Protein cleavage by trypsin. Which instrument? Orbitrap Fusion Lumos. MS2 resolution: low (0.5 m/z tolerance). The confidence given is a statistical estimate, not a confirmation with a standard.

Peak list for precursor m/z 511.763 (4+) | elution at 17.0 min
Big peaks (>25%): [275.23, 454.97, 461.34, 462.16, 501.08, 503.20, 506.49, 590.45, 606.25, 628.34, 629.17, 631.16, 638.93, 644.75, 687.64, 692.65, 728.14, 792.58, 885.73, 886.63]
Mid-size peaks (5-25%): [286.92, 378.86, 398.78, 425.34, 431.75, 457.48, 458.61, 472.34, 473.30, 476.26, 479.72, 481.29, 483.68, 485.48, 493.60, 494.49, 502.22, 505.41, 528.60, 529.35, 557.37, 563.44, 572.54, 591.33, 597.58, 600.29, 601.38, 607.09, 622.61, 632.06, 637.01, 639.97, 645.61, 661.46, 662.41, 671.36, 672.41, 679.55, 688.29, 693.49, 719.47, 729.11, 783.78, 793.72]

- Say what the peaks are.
  275.23 is y2 +QK | 885.73 is b16^2

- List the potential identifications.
  QEAEEAKEALLQASRDQK, 0.95